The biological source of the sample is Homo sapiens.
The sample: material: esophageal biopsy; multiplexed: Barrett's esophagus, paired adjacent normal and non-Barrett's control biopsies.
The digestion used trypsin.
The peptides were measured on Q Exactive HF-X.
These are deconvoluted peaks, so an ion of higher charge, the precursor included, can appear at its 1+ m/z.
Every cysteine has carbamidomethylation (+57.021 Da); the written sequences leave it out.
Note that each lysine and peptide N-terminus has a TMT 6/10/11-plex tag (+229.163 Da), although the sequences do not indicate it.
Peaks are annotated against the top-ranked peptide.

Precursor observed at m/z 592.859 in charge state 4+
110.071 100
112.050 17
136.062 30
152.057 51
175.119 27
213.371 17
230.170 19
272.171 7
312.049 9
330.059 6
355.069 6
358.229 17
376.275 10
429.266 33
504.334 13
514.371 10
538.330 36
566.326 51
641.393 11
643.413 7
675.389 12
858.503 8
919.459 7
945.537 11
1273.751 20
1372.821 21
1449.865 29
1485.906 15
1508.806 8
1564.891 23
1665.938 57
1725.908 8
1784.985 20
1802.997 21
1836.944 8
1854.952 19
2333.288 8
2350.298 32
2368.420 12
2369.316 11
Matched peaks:
m/z 110.07: imm H
m/z 230.17: cleaved tag
m/z 358.23: b1
m/z 376.28: y1
m/z 504.33: y2
m/z 641.39: y3
m/z 1273.75: b7
m/z 1372.82: b8
m/z 1485.91: b9
m/z 2368.42: parent
Proposed sequence: QTQKEVTVLLEHQK
Confidence: very high
Not ruled out: n/a
Elemental formula: C97[13C]12H185N24[15N]3O30; Monoisotopic mass: 2367.4094 Da; Explained intensity: 29%; Backbone bonds with an ion: 7 of 13; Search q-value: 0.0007; Protein: Desmocollin-3 (DSC3, Q14574); Residues: 104-117; Organism: Homo sapiens; Observed mass: 2367.407 Da